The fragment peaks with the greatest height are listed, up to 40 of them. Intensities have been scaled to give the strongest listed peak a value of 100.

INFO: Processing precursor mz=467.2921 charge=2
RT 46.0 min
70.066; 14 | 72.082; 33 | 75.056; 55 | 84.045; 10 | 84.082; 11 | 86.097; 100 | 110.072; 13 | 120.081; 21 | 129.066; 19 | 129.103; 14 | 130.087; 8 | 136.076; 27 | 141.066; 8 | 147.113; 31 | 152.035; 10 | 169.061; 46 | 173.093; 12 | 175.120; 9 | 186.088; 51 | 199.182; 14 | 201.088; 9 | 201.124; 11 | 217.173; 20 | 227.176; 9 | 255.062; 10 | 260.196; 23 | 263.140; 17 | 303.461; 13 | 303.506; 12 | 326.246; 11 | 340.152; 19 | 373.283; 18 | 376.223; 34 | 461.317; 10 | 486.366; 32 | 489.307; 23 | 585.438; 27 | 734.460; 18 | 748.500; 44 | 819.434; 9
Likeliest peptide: GQYVLLIK, probability 99%
Molecular formula: C45H76N10O11 | Precursor error: +0.2 ppm | Explained intensity: 67% | Bond coverage: 6 of 7 | Order not shown by the fragments: G1-Q2
Identified fragments:
70.066; 14 ? | 72.082; 33 immonium V | 75.056; 55 ? | 84.045; 10 immonium Q-17 | 84.082; 11 immonium K-17 | 86.097; 100 immonium L/I | 110.072; 13 ? | 120.081; 21 ? | 129.066; 19 ? | 129.103; 14 y1-18 | 130.087; 8 y1-17 | 136.076; 27 immonium Y | 141.066; 8 ? | 147.113; 31 y1 | 152.035; 10 ? | 169.061; 46 b2-17 | 173.093; 12 ? | 175.120; 9 ? | 186.088; 51 b2 | 199.182; 14 internal LL-28 | 201.088; 9 ? | 201.124; 11 ? | 217.173; 20 ? | 227.176; 9 internal LL | 255.062; 10 ? | 260.196; 23 y2 | 263.140; 17 internal YV | 303.461; 13 ? | 303.506; 12 ? | 326.246; 11 internal VLL | 340.152; 19 ? | 373.283; 18 y3 | 376.223; 34 internal YVL | 461.317; 10 ? | 486.366; 32 y4 | 489.307; 23 internal YVLL | 585.438; 27 y5 | 734.460; 18 ? | 748.500; 44 y6 | 819.434; 9 ?

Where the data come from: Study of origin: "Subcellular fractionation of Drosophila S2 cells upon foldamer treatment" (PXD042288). The sample material stems from Drosophila melanogaster. Recorded for this sample: material: cultured cells; medium: Schneider's Drosophila medium; time: 48 h. The protein sample was treated with trypsin for digestion. Instrument and fragmentation method: Q Exactive HF, HCD.